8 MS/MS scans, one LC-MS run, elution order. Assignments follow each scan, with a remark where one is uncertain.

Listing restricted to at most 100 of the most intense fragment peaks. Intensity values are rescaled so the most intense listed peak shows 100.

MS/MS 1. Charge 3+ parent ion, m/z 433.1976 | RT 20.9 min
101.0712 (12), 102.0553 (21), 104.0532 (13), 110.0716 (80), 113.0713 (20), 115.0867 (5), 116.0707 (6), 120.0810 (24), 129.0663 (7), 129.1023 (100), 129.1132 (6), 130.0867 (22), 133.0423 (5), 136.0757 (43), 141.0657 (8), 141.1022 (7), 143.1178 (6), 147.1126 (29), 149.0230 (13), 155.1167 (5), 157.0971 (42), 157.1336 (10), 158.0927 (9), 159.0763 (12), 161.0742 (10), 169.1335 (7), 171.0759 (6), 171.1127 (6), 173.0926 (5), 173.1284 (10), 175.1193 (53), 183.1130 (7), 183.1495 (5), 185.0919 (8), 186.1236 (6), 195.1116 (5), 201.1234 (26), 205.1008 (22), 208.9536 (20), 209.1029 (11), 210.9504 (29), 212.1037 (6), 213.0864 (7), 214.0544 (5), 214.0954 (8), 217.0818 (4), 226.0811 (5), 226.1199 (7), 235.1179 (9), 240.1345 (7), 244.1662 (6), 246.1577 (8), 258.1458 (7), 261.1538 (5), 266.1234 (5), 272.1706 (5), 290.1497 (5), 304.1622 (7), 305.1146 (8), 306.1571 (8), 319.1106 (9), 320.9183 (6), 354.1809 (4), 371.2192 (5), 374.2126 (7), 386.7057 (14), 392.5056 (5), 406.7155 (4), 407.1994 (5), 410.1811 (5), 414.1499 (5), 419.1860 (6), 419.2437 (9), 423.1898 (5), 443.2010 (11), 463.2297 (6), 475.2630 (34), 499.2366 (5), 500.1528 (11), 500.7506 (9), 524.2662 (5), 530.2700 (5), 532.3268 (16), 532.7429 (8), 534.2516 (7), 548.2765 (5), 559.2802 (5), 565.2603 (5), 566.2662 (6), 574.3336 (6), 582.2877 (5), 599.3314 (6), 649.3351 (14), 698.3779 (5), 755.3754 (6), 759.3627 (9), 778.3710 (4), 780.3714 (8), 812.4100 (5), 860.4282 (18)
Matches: unidentified

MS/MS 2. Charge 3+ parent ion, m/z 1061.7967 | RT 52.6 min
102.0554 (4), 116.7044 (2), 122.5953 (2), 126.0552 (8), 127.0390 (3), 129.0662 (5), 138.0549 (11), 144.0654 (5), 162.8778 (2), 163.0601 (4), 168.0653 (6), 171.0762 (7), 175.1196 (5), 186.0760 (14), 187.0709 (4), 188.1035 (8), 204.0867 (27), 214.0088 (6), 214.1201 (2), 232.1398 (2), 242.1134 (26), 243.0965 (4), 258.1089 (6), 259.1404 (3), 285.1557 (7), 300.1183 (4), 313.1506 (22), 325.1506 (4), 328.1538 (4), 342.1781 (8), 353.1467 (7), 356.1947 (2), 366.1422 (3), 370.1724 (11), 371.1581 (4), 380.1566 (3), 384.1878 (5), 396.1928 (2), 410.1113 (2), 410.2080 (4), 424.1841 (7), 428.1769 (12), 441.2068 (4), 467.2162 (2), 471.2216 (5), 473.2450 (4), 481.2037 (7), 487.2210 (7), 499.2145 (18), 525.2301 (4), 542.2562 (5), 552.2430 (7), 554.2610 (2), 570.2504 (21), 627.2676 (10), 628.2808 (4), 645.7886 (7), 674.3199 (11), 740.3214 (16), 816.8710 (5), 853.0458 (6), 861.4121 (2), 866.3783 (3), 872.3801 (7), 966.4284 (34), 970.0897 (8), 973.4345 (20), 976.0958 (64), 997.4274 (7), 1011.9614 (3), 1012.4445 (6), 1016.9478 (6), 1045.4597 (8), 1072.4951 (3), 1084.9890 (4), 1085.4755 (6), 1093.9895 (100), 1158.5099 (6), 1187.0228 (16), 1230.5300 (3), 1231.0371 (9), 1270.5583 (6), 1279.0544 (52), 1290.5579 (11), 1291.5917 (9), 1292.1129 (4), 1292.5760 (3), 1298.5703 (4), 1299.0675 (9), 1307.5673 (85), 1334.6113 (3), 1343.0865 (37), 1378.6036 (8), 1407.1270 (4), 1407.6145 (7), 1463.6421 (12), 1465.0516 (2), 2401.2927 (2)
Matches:
  AGEP(+15.99)GAAGPSGEPGTP(+15.99)GERGEP(+15.99)GFP(+15.99)GEGGSP(+15.99)GQR | 75%
Fragment assignments: y1 = 175.12; y4 = 473.25; y7 = 674.32; y10 = 973.43; y10^2+ = 487.22; y13 = 1290.56; y13^2+ = 645.79; y16^2+ = 816.87; y19^2+ = 966.43; y20^2+ = 1016.95; y21^2+ = 1045.46; y22^2+ = 1093.99; y23^2+ = 1158.51; y24^2+ = 1187.02; y25^2+ = 1230.53; y26^2+ = 1279.05; y27^2+ = 1307.57; y28^2+ = 1343.09; y29^2+ = 1378.60; y30^2+ = 1407.13; y31^2+ = 1463.64; y31^3+ = 976.10; b2 = 129.07; b3 = 258.11; b4 = 371.16; b5 = 428.18; b6 = 499.21; b7 = 570.25; b8 = 627.27; b12 = 997.43; y17-H2O^2+ = 872.38; y22-H2O^2+ = 1084.99; y22-NH3^2+ = 1085.48; y26-NH3^2+ = 1270.56; y27-H2O^2+ = 1298.57; y27-NH3^2+ = 1299.07; b4-H2O = 353.15; b6-H2O = 481.20; b7-H2O = 552.24; a6 = 471.22; a7 = 542.26; P(+15.99)G internal = 171.08; GE internal = 187.07; P(+15.99)GA internal = 242.11; EP(+15.99) internal = 243.10; GEP(+15.99) internal = 300.12; P(+15.99)GAA internal = 313.15; P(+15.99)GAAG internal = 370.17; PSGEPG internal = 525.23; imm E = 102.06; y25^2+ iso1 = 1231.04

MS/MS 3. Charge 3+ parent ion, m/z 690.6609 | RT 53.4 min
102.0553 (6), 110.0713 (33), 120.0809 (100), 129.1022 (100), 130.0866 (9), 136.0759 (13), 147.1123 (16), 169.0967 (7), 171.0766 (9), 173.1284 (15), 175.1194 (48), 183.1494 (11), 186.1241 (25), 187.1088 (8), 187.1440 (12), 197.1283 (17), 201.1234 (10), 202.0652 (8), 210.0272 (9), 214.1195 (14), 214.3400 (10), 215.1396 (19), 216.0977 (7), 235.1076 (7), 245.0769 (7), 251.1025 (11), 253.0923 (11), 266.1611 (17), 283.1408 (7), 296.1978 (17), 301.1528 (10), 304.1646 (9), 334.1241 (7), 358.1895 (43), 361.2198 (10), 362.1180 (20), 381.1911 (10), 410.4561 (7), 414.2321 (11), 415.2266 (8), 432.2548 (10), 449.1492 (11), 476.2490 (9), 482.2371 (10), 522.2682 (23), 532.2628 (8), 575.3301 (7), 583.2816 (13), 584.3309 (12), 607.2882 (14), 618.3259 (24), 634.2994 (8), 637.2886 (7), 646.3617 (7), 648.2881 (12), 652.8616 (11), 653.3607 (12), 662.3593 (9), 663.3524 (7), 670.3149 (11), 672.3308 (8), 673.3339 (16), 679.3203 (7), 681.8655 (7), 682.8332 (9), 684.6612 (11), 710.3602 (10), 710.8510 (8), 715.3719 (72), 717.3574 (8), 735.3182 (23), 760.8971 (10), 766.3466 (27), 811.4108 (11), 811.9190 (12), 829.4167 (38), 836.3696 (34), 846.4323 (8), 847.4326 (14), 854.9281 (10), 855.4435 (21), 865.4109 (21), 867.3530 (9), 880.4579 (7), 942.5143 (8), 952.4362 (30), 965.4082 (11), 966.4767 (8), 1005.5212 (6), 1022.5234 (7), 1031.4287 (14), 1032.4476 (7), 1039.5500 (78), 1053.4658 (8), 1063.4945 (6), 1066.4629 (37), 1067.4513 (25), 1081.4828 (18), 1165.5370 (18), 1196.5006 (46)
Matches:
  C(+39.99)AFSTTDHKPINPGEKER | 70%
Fragment assignments: y1 = 175.12; y2 = 304.16; y3 = 432.25; y5 = 618.33; y6 = 715.37; y6^2+ = 358.19; y7 = 829.42; y8 = 942.51; y9 = 1039.55; y10^2+ = 584.33; y11^2+ = 652.86; y12^2+ = 710.36; y13^2+ = 760.90; y14^2+ = 811.41; y15^2+ = 854.93; b3 = 362.12; b4 = 449.15; b9 = 1031.43; y3-NH3 = 415.23; y5-NH3^2+ = 301.15; y9-NH3 = 1022.52; y10-H2O^2+ = 575.33; y15-NH3^2+ = 846.43; a3 = 334.12; precursor-H2O^3+ = 684.66; DHK internal = 381.19; TDHK internal = 482.24; imm E = 102.06; imm H = 110.07; imm F = 120.08; y11^2+ iso1 = 653.36; y14^2+ iso1 = 811.92

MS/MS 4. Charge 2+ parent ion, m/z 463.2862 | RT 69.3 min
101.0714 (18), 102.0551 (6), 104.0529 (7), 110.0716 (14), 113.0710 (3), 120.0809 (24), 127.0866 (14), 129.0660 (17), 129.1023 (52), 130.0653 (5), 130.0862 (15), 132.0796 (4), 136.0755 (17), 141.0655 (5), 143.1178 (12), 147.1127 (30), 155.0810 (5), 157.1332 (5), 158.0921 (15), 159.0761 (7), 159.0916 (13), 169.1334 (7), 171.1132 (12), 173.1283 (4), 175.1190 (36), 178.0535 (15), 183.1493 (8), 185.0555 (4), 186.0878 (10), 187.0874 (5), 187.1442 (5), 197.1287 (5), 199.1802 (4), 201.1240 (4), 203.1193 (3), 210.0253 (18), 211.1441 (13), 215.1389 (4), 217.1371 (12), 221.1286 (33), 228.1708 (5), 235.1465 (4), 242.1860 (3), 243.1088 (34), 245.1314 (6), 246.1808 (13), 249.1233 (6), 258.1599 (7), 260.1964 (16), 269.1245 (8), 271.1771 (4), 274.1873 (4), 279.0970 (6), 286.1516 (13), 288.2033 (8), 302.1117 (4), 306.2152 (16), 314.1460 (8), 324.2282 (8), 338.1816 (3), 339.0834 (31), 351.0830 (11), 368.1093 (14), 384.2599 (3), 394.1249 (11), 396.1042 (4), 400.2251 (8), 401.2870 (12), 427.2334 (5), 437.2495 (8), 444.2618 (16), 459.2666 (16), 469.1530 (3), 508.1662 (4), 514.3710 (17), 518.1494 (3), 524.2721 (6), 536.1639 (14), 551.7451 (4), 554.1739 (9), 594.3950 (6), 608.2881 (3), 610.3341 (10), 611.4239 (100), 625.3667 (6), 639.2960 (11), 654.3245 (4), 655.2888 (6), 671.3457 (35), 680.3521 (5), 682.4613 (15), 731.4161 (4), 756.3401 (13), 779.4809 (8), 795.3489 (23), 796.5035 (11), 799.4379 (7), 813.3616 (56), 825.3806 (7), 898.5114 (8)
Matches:
  GANAPLILR with an M+1 precursor | 99%
PTMs: none; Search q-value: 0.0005; Order not fixed by the main ion series: G1-A2
Fragment assignments: y1 = 175.12; y2 = 288.20; y3 = 401.29; y4 = 514.37; y5 = 611.42; y5^2+ = 306.22; y6 = 682.46; y7 = 796.50; b2 = 129.07; b3 = 243.11; b4 = 314.15; y1-NH3 = 158.09; y2-NH3 = 271.18; y3-NH3 = 384.26; y5-NH3 = 594.40; y7-NH3 = 779.48; a2 = 101.07; a4 = 286.15; PLI internal = 324.23

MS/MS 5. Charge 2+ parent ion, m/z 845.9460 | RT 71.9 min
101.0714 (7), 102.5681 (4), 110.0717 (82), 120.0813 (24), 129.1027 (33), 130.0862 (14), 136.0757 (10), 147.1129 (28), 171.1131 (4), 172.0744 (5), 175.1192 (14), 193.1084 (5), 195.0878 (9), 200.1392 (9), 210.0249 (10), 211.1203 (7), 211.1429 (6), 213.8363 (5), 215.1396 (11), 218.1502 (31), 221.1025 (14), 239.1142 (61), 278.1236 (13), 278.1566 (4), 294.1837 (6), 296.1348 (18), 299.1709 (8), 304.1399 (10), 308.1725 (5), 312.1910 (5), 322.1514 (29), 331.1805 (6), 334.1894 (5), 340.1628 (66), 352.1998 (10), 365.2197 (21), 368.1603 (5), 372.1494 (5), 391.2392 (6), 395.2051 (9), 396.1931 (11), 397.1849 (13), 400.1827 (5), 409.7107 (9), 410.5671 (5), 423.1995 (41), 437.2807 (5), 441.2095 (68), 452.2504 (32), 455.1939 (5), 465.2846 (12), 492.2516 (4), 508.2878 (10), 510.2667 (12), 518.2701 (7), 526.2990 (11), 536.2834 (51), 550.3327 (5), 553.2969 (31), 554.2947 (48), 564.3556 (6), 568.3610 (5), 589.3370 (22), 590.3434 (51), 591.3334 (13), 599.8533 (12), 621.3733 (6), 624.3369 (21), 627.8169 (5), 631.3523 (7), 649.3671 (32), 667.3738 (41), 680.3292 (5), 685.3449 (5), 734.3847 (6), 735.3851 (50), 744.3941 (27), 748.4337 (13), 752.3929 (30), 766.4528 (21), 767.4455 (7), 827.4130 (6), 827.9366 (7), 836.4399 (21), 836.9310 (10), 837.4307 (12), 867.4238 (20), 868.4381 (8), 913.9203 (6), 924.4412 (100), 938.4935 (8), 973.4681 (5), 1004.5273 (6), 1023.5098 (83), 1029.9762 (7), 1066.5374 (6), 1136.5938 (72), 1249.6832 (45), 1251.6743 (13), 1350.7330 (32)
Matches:
  TTHTLLVGDQATSFAK with an M+1 precursor | 99%
PTMs: none; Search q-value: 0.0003; Order not fixed by the main ion series: none
Fragment assignments: y1 = 147.11; y2 = 218.15; y3 = 365.22; y4 = 452.25; y5 = 553.30; y6 = 624.34; y7 = 752.39; y8 = 867.42; y9 = 924.44; y10 = 1023.51; y11 = 1136.59; y12 = 1249.68; y13 = 1350.73; y14^2+ = 744.39; b3 = 340.16; b4 = 441.21; b5 = 554.29; b6 = 667.37; b7 = 766.45; b9 = 938.49; y1-H2O = 129.10; y1-NH3 = 130.09; y2-H2O = 200.14; y7-H2O = 734.38; y14-H2O^2+ = 735.39; b3-H2O = 322.15; b4-H2O = 423.20; b5-H2O = 536.28; b6-H2O = 649.37; b7-H2O = 748.43; a5 = 526.30; precursor-H2O^2+ = 836.44; precursor-NH3^2+ = 836.93; TH-CO internal = 211.12; TL internal = 215.14; TH-H2O internal = 221.10; TH internal = 239.11; HTL-H2O internal = 334.19; HTL internal = 352.20; GDQA internal = 372.15; VGDQ internal = 400.18; HTLL internal = 465.28; imm Q = 101.07; imm H = 110.07; imm F = 120.08; precursor-NH3^2+ iso1 = 837.43

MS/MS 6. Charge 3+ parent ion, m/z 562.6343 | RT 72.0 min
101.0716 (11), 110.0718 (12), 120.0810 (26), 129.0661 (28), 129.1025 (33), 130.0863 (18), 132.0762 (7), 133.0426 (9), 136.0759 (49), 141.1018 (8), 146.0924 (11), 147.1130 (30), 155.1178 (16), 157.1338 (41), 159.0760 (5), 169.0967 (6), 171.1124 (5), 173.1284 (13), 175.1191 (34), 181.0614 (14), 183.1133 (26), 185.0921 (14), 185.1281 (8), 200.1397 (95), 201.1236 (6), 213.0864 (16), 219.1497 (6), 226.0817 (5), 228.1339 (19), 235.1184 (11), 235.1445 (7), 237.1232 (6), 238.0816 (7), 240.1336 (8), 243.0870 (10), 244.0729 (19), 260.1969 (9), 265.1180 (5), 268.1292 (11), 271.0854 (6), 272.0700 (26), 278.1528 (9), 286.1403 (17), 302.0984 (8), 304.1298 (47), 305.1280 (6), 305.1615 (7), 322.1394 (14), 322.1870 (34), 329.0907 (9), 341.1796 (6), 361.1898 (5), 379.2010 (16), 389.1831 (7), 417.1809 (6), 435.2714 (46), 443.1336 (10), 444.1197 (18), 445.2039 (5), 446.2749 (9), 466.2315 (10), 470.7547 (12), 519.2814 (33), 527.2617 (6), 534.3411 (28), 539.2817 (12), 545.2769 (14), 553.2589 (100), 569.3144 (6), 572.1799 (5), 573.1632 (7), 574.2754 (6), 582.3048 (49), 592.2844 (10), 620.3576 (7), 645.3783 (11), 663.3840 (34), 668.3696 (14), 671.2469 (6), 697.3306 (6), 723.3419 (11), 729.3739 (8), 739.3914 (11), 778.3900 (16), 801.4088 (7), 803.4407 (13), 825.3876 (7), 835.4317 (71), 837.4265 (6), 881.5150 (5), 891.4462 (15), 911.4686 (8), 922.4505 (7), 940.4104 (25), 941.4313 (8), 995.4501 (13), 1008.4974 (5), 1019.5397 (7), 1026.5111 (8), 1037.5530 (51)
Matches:
  NLGTYVPHNKDWLK with an M+1 precursor | 99%
PTMs: none; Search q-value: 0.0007; Order not fixed by the main ion series: N1-L2, G3-V6, N9-D11
Fragment assignments: y1 = 147.11; y2 = 260.20; y3 = 446.27; y6 = 803.44; y7^2+ = 470.75; y8 = 1037.55; y8^2+ = 519.28; y12^2+ = 729.37; b2 = 228.13; y1-H2O = 129.10; y1-NH3 = 130.09; y8-H2O = 1019.54; b3-NH3 = 268.13; a2 = 200.14; GTY-H2O internal = 304.13; GTY internal = 322.14; PHNKD internal = 592.28; imm H = 110.07; imm Y = 136.08

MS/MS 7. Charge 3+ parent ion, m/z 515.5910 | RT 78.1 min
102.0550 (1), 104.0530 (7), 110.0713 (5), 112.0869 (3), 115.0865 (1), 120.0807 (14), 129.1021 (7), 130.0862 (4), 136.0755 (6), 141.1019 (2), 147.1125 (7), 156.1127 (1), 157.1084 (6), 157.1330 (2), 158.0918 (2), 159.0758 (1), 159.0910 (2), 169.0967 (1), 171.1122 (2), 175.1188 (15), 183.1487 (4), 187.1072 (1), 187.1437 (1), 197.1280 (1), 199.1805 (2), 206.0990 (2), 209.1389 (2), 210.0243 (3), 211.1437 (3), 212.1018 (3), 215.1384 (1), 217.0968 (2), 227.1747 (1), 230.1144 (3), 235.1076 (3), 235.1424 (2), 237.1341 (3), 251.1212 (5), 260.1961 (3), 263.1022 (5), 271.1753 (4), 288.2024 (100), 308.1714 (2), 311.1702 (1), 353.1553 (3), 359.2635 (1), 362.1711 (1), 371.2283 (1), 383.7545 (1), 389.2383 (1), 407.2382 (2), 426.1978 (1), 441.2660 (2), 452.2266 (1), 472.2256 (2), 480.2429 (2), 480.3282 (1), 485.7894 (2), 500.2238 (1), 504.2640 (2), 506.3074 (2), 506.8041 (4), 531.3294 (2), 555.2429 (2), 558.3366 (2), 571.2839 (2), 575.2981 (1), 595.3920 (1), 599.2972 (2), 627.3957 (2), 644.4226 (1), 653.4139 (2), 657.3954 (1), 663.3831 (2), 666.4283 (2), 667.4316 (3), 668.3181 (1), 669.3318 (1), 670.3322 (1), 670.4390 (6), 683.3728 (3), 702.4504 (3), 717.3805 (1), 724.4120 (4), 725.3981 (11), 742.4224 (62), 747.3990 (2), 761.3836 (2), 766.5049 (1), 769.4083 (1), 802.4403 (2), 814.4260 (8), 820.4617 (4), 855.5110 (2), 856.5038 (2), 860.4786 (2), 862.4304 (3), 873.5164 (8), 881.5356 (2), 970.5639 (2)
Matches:
  MFTNHVPNVDELK with an M+1 precursor | 80%
Fragment assignments: y1 = 147.11; y2 = 260.20; y3 = 389.24; y4 = 504.26; y6 = 717.38; y7 = 814.43; y1-H2O = 129.10; y1-NH3 = 130.09; y3-H2O = 371.23; a2 = 251.12; imm E = 102.06; imm M = 104.05; imm H = 110.07; imm F = 120.08

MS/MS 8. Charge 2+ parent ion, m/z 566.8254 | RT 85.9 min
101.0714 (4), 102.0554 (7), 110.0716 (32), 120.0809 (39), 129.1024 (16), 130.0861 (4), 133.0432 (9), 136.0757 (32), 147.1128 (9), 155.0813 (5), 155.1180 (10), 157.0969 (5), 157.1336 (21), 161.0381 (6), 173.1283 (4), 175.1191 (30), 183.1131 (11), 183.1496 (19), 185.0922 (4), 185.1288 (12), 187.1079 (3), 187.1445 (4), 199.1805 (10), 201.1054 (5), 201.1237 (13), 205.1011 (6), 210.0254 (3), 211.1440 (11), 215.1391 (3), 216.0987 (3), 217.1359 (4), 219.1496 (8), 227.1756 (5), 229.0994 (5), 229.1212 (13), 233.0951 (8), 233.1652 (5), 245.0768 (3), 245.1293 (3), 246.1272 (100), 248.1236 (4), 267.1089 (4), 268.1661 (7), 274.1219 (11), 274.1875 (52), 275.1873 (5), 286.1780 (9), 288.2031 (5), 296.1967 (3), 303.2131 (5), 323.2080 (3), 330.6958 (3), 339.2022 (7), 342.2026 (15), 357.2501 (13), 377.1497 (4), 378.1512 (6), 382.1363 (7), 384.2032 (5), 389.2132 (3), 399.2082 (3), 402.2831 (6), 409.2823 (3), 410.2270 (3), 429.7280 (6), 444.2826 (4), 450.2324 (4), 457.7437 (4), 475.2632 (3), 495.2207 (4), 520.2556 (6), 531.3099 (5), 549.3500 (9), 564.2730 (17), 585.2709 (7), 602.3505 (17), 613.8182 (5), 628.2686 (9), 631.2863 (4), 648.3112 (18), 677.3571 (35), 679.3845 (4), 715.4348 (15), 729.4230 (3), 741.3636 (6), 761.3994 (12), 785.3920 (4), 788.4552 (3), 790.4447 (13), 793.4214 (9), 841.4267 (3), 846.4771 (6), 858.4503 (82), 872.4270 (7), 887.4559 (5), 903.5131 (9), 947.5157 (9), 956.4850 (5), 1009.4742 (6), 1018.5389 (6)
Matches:
  ALTMIASSPLK with an M+1 precursor | 90%
PTMs: none; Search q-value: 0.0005; Order not fixed by the main ion series: A1-L2, P9-L10
Fragment assignments: y1 = 147.11; y3 = 357.25; y4 = 444.28; y5 = 531.31; y6 = 602.35; y7 = 715.43; y8 = 846.48; y9 = 947.52; b2 = 185.13; b3 = 286.18; y1-H2O = 129.10; y1-NH3 = 130.09; b3-H2O = 268.17; b4-H2O = 399.21; a2 = 157.13

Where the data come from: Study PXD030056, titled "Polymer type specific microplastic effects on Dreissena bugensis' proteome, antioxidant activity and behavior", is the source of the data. Sample: Dreissena rostriformis bugensis. Protein digestion was performed with trypsin. The mass spectrometer used for acquisition was Q Exactive HF-X.